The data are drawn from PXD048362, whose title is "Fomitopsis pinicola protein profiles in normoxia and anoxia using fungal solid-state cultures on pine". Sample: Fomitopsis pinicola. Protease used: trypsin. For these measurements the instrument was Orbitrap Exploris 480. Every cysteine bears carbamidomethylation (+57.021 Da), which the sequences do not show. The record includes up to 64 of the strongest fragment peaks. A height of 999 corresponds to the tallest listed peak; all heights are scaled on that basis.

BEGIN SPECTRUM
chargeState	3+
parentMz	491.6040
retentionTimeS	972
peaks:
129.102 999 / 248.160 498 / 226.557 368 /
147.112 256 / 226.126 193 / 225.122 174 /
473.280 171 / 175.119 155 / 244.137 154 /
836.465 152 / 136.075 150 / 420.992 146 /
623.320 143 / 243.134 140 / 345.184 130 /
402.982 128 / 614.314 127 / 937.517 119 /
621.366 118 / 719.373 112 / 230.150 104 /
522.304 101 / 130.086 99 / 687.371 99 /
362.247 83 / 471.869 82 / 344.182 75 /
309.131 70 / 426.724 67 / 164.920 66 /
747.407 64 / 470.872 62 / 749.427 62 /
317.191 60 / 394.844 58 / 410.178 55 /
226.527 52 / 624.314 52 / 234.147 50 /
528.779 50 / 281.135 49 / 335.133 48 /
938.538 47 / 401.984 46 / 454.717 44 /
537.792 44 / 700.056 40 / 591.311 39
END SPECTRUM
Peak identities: Imm-Y at 136.075, y1 at 175.119, int GGGH at 309.131, b9 2+ at 426.724, y4 at 522.304, y9-H2O 2+ at 528.779, y9 2+ at 537.792, y12-H2O 2+ at 614.314, y5 at 621.366, y12 2+ at 623.320, y13 2+ at 687.371, y6 at 749.427, y7 at 836.465, y8 at 937.517
Interpretation: VKGGGHTSQVYALR - fair; VKGGGHTSQVYAIR - speculative
Leucine and isoleucine cannot be told apart here.
Precursor neutral mass: 1471.790 Da